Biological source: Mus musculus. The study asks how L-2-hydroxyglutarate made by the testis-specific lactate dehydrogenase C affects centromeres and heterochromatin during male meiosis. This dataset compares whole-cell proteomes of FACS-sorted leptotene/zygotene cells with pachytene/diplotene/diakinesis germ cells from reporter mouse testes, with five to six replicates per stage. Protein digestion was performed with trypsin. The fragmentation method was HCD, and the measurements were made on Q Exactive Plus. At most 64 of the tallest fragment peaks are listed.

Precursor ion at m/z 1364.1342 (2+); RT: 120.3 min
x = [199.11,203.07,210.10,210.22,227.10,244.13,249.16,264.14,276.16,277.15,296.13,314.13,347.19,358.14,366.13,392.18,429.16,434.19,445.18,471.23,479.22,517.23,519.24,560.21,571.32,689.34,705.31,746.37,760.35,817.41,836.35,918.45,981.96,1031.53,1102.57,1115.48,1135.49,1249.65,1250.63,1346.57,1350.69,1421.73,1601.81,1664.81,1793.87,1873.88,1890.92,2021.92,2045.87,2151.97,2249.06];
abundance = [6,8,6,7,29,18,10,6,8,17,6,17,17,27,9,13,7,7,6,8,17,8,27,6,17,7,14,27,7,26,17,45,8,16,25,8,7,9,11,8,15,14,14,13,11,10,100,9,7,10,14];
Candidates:
* IYDSPEMPENEATFAITAGGIGDAKE isolated at M+1 (almost certain, 99%)
Elemental formula: C118H180N28O44S; Intensity explained: 75%; Protein: Meiotic recombination protein DMC1/LIM15 homolog (Dmc1, Q61880); Location: 315-340; Organism: Mus musculus; Observed mass: 2726.254 Da (M+1 peak); Order not shown by the fragments: I1-Y2, P5-E6, N10-E11, G20-I21, G22-D23, K25-E26
Identified fragments: 199.11 (int(PE-CO)), 203.07 (int(DS)), 227.10 (int(PE)), 249.16 (a2), 276.16 (y2), 277.15 (b2), 314.13 (int(SPE)), 347.19 (y3), 358.14 (int(PEM)), 366.13 (int(YDS)), 392.18 (b3), 429.16 (int(DSPE)), 445.18 (int(SPEM)), 479.22 (b4), 519.24 (y5), 689.34 (y7), 705.31 (b6), 746.37 (y8), 817.41 (y9), 836.35 (b7), 918.45 (y10), 1031.53 (y11), 1102.57 (y12), 1249.65 (y13), 1350.69 (y14), 1421.73 (y15), 1664.81 (y17), 1793.87 (y18), 1873.88 (y19-NH3), 1890.92 (y19)